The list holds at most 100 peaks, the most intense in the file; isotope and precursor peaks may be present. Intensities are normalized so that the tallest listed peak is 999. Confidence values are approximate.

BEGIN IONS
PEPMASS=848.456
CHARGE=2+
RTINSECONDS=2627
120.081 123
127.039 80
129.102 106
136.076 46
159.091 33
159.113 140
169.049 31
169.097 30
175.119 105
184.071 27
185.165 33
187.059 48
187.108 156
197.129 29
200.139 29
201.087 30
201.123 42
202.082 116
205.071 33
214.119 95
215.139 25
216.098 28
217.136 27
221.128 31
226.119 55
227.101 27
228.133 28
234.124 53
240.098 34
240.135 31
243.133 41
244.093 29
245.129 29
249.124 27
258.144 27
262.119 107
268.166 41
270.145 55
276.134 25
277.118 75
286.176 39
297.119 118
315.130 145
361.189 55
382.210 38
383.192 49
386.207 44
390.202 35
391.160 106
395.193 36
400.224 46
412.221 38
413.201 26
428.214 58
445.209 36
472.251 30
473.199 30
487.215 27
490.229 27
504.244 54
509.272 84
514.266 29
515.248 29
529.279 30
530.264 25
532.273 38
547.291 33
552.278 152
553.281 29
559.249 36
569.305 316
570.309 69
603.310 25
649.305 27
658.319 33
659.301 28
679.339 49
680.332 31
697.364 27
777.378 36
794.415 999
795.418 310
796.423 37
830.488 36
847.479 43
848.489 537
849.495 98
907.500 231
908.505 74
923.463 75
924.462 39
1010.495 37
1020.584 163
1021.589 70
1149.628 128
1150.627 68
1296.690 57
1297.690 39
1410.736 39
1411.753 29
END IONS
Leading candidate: SVVNFELLPQPPAER
Confidence: 0.99
Theoretical neutral mass: 1694.8992 Da
Matched intensity: 62%
Bonds covered: 11 of 14
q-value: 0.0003
Assigned peaks:
y7 794.415
y5 569.305
y7 isotope 795.418
y8 907.500
y9 1020.584
b2 187.108
y5-17 552.278
a2 159.113
y10 1149.628
imm. F 120.081
internal-NF 262.119
internal-NFE 391.160
y1 175.119
internal-VN 214.119
internal-FE 277.118
y8 isotope 908.505
y9 isotope 1021.589
y5 isotope 570.309
y10 isotope 1150.627
y11 1296.690
internal-VNF 361.189
internal-PQ 226.119
internal-NFEL 504.244
internal-NF-28 234.124
b4-17 383.192
b4 400.224
b3-18 268.166
internal-EL 243.133
b3 286.176
y11 isotope 1297.690
y12 1410.736
b4-18 382.210
y7 2nd isotope 796.423
internal-PPAE 395.193
internal-FEL 390.202
b5 547.291
b6-18 658.319
y6-17 680.332
internal-AE 201.087
b2-18 169.097
b5-18 529.279
y4 472.251
y5-17 isotope 553.281
b6-17 659.301
internal-FE-28 249.124
y6 697.364
internal-VNFE 490.229
b5-17 530.264
internal-EL-28 215.139

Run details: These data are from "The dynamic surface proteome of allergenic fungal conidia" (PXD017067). Sample conditions: organism: Alternaria alternata; material: resting conidia. Digestion enzyme: trypsin. Recorded on Q Exactive.